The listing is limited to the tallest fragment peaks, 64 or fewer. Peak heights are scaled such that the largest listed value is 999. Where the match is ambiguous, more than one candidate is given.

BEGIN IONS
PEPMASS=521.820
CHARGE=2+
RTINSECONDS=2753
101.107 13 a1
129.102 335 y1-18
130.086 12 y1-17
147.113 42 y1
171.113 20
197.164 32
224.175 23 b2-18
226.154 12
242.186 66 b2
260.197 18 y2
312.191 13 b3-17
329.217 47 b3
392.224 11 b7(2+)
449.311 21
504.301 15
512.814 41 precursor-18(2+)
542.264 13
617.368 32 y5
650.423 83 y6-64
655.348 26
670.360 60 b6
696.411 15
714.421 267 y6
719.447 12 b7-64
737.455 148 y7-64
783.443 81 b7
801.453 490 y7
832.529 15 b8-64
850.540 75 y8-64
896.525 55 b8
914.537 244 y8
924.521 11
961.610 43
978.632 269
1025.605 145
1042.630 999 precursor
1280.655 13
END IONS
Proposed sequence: KLSPPM(ox)LLK (0.99)
Monoisotopic mass: 1041.6256 Da
Protein: Retinoblastoma-associated protein (RB1, P06400)

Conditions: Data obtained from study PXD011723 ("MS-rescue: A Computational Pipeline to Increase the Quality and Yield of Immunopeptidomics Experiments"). The origin of the sample is Homo sapiens. Sample conditions: strain: Jurkat; material: cells; health: T-cell acute lymphoblastic leukemia; treatment: lysis with sodium deoxycholate; dose: 0.25% (w/v); extract: HLA class I immunoprecipitation (W6/32); fraction: pooled even fractions. No protease was added before measurement. Mass spectrometer used: Orbitrap Fusion Lumos.